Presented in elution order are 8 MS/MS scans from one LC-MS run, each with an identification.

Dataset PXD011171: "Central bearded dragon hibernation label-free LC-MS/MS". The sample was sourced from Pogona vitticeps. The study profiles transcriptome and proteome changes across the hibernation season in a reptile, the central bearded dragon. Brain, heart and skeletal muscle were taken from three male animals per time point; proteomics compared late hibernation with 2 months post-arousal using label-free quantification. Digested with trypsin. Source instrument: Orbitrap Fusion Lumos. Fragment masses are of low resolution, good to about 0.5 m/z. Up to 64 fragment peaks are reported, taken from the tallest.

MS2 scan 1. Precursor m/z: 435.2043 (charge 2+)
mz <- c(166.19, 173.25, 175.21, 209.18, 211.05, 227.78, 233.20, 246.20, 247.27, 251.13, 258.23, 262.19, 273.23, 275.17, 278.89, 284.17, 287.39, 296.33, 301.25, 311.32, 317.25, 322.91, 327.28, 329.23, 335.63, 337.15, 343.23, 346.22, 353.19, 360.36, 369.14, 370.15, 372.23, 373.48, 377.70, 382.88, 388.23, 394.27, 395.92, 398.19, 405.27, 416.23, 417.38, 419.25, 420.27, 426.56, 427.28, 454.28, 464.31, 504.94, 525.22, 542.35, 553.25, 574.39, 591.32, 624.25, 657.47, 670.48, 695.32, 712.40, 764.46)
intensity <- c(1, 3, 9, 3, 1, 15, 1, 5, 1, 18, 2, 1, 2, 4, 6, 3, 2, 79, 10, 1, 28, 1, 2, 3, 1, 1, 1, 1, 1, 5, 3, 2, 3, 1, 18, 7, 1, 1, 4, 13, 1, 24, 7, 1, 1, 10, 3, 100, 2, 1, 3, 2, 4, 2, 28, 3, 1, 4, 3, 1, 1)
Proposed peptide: DYHHAAR
Estimated confidence: very high
Modifications: none
Chemical formula: C37H52N14O11
Matched intensity: 78%
Bonds covered: 6 of 6
Protein match: Myelin basic protein (MBP, A0ABM5GB13)
Fragment matches:
- 175.21: y1
- 246.20: y2
- 317.25: y3
- 454.28: y4
- 227.78: y4^2
- 591.32: y5
- 296.33: y5^2
- 377.70: y6^2
- 416.23: b3
- 553.25: b4
- 624.25: b5
- 695.32: b6
- 398.19: b3-H2O
- 251.13: a2
- 525.22: a4
- 426.56: precursor-H2O^2
- 417.38: b3 13C

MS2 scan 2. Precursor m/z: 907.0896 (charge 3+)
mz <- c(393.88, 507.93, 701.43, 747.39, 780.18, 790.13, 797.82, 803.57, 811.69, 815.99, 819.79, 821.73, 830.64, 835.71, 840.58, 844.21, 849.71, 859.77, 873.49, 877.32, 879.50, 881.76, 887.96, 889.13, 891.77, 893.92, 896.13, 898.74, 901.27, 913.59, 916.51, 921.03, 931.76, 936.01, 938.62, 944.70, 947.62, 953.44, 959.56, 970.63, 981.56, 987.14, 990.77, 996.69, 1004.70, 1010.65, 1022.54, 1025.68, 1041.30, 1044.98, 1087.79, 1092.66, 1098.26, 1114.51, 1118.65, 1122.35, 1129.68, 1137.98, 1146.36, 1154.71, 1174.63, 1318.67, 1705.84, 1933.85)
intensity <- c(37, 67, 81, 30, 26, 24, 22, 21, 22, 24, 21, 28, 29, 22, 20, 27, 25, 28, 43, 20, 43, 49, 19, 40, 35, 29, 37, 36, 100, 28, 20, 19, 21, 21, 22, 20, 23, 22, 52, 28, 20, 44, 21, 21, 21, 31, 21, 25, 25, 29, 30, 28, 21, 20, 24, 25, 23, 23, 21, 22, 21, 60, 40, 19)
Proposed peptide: GRRDGEDLDSQGDGSSQPDTISIASR
Estimated confidence: high
Modifications: none
Chemical formula: C106H175N37O47
Matched intensity: 30%
Bonds covered: 7 of 25
Protein match: non-specific serine/threonine protein kinase (TRIO, A0A6J0SPY7)
Fragment matches:
- 747.39: y7
- 959.56: y9
- 1174.63: y11
- 1318.67: y13
- 1705.84: y17
- 1933.85: y19
- 393.88: b7^2
- 507.93: b9^2
- 701.43: b13^2
- 987.14: b19^2
- 1137.98: b22^2
- 901.27: precursor-H2O^3

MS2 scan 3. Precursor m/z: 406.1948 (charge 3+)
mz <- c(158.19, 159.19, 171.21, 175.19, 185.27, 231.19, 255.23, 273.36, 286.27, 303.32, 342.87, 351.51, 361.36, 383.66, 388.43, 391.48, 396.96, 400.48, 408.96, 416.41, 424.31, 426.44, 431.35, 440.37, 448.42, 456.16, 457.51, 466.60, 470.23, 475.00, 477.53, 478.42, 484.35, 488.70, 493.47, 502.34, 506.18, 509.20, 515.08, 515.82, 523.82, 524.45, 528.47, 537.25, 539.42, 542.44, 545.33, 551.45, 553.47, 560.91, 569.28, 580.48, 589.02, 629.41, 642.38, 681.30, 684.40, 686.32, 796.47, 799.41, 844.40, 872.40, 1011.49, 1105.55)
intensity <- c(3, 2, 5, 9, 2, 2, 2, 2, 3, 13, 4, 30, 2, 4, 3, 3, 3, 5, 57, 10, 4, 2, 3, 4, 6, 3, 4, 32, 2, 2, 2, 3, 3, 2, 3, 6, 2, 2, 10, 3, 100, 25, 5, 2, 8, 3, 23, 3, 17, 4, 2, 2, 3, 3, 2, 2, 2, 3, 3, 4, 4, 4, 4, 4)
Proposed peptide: GLDDDRPSWR
Estimated confidence: very high
Modifications: none
Chemical formula: C51H77N17O18
Matched intensity: 57%
Bonds covered: 9 of 9
Protein match: Eukaryotic translation initiation factor 3 subunit A (EIF3A, A0ABM5G1Q7)
Fragment matches:
- 175.19: y1
- 361.36: y2
- 448.42: y3
- 545.33: y4
- 351.51: y5^2
- 408.96: y6^2
- 466.60: y7^2
- 523.82: y8^2
- 580.48: y9^2
- 171.21: b2
- 286.27: b3
- 158.19: y1-NH3
- 515.08: y8-H2O^2

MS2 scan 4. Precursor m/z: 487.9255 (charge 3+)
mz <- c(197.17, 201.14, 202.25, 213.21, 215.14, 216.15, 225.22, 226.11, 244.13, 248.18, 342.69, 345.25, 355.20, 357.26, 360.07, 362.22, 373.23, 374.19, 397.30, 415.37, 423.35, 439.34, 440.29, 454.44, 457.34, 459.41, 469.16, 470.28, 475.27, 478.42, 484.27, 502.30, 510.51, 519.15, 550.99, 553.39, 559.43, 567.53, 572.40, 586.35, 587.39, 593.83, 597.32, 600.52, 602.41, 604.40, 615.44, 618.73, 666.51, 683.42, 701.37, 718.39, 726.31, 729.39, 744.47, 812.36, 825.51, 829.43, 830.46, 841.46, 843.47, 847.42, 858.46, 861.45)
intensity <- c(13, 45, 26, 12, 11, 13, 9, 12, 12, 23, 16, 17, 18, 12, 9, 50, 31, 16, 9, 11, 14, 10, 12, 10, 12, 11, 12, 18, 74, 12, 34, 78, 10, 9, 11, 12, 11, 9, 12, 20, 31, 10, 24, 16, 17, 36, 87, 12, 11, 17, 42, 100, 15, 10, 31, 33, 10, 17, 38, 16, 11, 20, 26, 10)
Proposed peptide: KLMELENELNTK
Estimated confidence: very high
Modifications: none
Chemical formula: C62H108N16O22S
Matched intensity: 50%
Bonds covered: 8 of 11
Protein match: Afadin isoform X1 (AFDN, A0A6J0UT90)
Fragment matches:
- 248.18: y2
- 362.22: y3
- 475.27: y4
- 604.40: y5
- 718.39: y6
- 847.42: y7
- 373.23: b3
- 502.30: b4
- 615.44: b5
- 744.47: b6
- 858.46: b7
- 550.99: b9^2
- 457.34: y4-H2O
- 586.35: y5-H2O
- 225.22: b2-NH3
- 355.20: b3-H2O
- 484.27: b4-H2O
- 597.32: b5-H2O
- 345.25: a3

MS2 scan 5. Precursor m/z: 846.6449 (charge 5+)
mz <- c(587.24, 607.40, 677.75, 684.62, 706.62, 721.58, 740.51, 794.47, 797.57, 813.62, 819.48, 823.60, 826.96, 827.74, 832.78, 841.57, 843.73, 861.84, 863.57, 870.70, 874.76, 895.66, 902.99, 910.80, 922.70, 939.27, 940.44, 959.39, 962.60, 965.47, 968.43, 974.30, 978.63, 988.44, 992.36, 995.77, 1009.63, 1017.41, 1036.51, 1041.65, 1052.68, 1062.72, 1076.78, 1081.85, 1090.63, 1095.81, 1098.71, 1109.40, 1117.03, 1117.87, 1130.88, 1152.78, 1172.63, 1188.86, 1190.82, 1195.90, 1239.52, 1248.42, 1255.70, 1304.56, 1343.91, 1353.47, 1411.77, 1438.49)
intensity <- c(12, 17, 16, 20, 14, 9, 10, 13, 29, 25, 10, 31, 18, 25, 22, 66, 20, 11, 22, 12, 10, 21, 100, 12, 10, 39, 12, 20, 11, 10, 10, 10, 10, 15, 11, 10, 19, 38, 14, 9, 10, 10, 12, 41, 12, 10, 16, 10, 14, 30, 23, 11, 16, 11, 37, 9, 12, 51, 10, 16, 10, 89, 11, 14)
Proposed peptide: YREPPPTPPGYVGIPIDFAEGVSHPVRKPPDYNVALQR
Estimated confidence: very high
Modifications: none
Chemical formula: C195H294N52O54
Matched intensity: 41%
Bonds covered: 14 of 37
Protein match: Rap guanine nucleotide exchange factor 2 (RAPGEF2, A0A6J0SL10)
Fragment matches:
- 863.57: y7
- 978.63: y8
- 1172.63: y10
- 939.27: y16^2
- 1017.41: y18^2
- 1081.85: y19^2
- 1190.82: y21^2
- 1248.42: y22^2
- 832.78: y22^3
- 1353.47: y24^2
- 1438.49: y26^2
- 740.51: b6
- 841.57: b7
- 1255.70: b11
- 1411.77: b13
- 706.62: b13^2
- 823.60: b7-H2O

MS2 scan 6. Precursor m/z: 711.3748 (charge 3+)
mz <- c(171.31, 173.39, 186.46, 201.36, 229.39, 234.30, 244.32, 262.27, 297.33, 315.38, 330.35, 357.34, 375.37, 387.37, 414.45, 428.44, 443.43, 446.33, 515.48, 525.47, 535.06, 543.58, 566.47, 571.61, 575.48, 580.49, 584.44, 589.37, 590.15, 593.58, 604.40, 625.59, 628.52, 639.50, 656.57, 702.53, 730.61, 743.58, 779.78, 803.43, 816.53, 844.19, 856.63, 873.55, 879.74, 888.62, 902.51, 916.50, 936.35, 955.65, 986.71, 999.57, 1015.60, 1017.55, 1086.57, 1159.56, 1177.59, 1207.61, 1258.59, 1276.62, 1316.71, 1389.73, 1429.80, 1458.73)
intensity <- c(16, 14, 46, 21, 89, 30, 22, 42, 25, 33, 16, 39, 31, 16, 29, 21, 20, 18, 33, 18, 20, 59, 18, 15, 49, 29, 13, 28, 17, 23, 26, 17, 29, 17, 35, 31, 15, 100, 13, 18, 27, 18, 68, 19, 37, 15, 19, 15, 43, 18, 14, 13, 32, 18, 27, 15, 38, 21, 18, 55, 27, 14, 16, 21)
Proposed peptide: C[Carbamidomethyl]TLAEKLGGSC[Carbamidomethyl]VISLEGKPL
Estimated confidence: very high
Modifications: carbamidomethylation on C1 and carbamidomethylation on C11
Chemical formula: C91H158N24O30S2
Matched intensity: 62%
Bonds covered: 17 of 19
Protein match: Cofilin-1 (CFL1, A0ABM5F4G7)
Fragment matches:
- 229.39: y2
- 357.34: y3
- 414.45: y4
- 543.58: y5
- 656.57: y6
- 743.58: y7
- 856.63: y8
- 955.65: y9
- 1316.71: y13
- 1429.80: y14
- 779.78: y15^2
- 844.19: y16^2
- 879.74: y17^2
- 936.35: y18^2
- 986.71: y19^2
- 262.27: b2
- 375.37: b3
- 446.33: b4
- 575.48: b5
- 816.53: b7
- 873.55: b8
- 1017.55: b10
- 1177.59: b11
- 589.37: b11^2
- 1276.62: b12
- 1389.73: b13
- 888.62: b17^2
- 525.47: y5-H2O
- 244.32: b2-H2O
- 999.57: b10-H2O
- 580.49: b11-H2O^2
- 234.30: a2
- 428.44: b4-H2O or b8-H2O^2

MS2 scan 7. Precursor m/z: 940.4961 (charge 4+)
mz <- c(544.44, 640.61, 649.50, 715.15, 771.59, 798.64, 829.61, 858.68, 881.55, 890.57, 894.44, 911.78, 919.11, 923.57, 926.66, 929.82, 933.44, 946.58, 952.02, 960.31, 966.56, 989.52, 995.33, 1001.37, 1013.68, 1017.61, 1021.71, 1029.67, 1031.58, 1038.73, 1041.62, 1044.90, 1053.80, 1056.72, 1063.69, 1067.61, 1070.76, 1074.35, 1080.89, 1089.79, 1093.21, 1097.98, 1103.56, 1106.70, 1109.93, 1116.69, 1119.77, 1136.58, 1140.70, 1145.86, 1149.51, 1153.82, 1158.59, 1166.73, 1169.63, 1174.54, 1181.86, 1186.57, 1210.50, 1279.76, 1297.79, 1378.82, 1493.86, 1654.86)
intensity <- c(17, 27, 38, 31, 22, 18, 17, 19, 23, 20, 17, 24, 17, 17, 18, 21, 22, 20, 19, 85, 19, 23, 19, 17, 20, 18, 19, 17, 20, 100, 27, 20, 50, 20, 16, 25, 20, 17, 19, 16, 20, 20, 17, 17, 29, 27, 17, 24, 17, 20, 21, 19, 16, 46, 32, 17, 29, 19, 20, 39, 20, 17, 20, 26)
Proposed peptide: TAGARVELNEQQMLLWPNDVDVLQPAVNLPKGSR
Estimated confidence: very high
Modifications: none
Chemical formula: C164H268N48O51S
Matched intensity: 39%
Bonds covered: 15 of 33
Protein match: 2',3'-cyclic-nucleotide 3'-phosphodiesterase (CNP, A0A6J0V362)
Fragment matches:
- 544.44: y5
- 1038.73: y10
- 1166.73: y11
- 1279.76: y12
- 1378.82: y13
- 1493.86: y14
- 911.78: y17^2
- 960.31: y18^2
- 1109.93: y20^2
- 798.64: b8
- 1041.62: b10
- 1169.63: b11
- 649.50: b12^2
- 715.15: b13^2
- 1654.86: b15
- 923.57: y9-H2O
- 1017.61: b18-H2O^2
- 771.59: y7 or b14^2

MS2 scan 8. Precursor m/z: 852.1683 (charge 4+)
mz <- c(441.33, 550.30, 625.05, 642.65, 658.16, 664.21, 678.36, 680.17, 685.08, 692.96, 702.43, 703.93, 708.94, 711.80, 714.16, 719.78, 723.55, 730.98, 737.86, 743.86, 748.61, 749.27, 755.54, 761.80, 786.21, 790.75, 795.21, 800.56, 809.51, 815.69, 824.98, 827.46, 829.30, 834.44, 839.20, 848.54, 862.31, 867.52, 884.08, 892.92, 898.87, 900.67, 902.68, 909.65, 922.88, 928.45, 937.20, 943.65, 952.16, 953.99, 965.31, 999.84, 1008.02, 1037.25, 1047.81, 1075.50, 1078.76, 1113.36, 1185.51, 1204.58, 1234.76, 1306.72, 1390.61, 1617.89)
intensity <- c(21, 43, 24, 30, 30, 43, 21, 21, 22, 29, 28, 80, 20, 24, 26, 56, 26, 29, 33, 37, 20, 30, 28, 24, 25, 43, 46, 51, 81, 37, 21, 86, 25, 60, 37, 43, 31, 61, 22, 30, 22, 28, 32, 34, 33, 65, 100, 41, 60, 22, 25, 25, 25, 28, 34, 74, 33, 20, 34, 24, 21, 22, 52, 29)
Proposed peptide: LSWAKAKYDGGEPTIPSTIGEEFTYNPFMR
Estimated confidence: high
Modifications: none
Chemical formula: C156H229N37O47S
Matched intensity: 31%
Bonds covered: 12 of 29
Protein match: Hydroxyacylglutathione hydrolase, mitochondrial (HAGH, A0A6J0UNH7)
Fragment matches:
- 550.30: y4
- 664.21: y5
- 827.46: y6
- 928.45: y7
- 1075.50: y8
- 1204.58: y9
- 1390.61: y11
- 1306.72: b12
- 702.43: b13^2
- 1617.89: b15
- 809.51: b15^2
- 952.16: b18^2
- 1037.25: b20^2
- 800.56: b15-H2O^2
- 892.92: b17-NH3^2 or b17-H2O^2